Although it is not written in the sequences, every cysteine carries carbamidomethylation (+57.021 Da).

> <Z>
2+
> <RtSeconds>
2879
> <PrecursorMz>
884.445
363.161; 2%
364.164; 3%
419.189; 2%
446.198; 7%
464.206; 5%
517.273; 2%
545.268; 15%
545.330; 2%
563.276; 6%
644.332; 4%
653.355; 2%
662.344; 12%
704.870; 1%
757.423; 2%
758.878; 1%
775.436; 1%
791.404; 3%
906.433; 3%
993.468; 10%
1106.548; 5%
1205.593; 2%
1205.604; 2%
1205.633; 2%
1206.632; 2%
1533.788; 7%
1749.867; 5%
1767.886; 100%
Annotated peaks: 545.330 -> y4, 791.404 -> y6 +MD, 906.433 -> y7 +D, 993.468 -> y8 +S, 1106.548 -> y9 +L, 1205.633 -> y10 +V, 1533.788 -> y13 +QTV, 363.161 -> b3 +AYQ, 464.206 -> b4 +T, 563.276 -> b5 +V, 662.344 -> b6 +V, 775.436 -> b7 +L, 758.878 -> y13-NH3++, 446.198 -> b4-H2O, 545.268 -> b5-H2O, 644.332 -> b6-H2O, 757.423 -> b7-H2O, 1767.886 -> precursor, 1206.632 -> y10 M+1
ID: AYQTVVLSDMDELRK
Match probability: 0.99
Formula: C76H126N20O26S | Intensity explained: 91% | Backbone bonds with an ion: 9 of 14 | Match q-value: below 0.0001 | Residues whose order the peaks leave open: A1-Y2, M10-D11, E12-K15

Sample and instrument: Enzyme used for proteolysis: trypsin.